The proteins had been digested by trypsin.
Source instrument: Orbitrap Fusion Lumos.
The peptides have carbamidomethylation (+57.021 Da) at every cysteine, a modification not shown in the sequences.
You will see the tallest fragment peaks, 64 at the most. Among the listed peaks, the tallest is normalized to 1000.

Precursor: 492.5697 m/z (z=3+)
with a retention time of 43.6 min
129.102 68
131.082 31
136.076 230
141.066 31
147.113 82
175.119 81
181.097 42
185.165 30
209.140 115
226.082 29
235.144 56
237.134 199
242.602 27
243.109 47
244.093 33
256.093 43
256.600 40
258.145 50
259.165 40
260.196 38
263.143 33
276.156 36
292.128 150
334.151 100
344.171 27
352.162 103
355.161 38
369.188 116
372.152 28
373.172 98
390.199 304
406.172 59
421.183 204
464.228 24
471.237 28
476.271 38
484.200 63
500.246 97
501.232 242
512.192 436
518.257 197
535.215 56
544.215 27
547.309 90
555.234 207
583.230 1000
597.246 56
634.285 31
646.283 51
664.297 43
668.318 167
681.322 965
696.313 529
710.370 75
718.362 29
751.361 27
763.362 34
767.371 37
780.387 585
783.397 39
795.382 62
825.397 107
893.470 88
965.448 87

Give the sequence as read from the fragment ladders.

Precursor record: m/z 492.5697 | charge 3+ | neutral mass 1474.687 Da.

y ladder (C-terminus first), start = water + proton (19.018):
y1 147.113: +128.095 = K
y2 276.156: +129.043 = E
y3 390.199: +114.043 = N
y4 518.257: +128.058 = Q
y5 681.322: +163.065 = Y
y6 780.387: +99.065 = V
y7 893.470: +113.083 = L/I
Remainder from the last y ion to MH+: 582.22 = residues left unassigned

We read the b series from the N-terminus, starting from a proton (1.007):
b2 237.134: +236.127 = possibly H + V
b3 352.162: +115.028 = D
b4 512.192: +160.030 = C(+57.02)
b5 583.230: +71.038 = A
b6 696.313: +113.083 = L/I
b7 795.382: +99.069 = V

The steps fix [236.127]DCALVYQNEK, where a mass stands for residues that they leave open. Any L could be I.

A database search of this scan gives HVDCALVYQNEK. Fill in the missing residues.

236.127 = HV (calculated 236.127)
Calculated mass 1474.687 Da; observed 1474.687 Da.

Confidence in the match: very high, 99%
Identified fragments: 129.102 -> y1-H2O, 136.076 -> imm. Y, 147.113 -> y1, 209.140 -> a2, 226.082 -> int NE-H2O, 237.134 -> b2, 243.109 -> int QN, 244.093 -> int NE, 256.600 -> b4^2, 258.145 -> y2-H2O, 276.156 -> y2, 292.128 -> int YQ, 334.151 -> b3-H2O, 352.162 -> b3, 372.152 -> int QNE, 373.172 -> y3-NH3, 390.199 -> y3, 406.172 -> int YQN, 484.200 -> a4, 500.246 -> y4-H2O, 501.232 -> y4-NH3, 512.192 -> b4, 518.257 -> y4, 535.215 -> int YQNE, 555.234 -> a5, 583.230 -> b5, 664.297 -> y5-NH3, 668.318 -> a6, 681.322 -> y5, 696.313 -> b6, 763.362 -> y6-NH3, 780.387 -> y6, 795.382 -> b7, 893.470 -> y7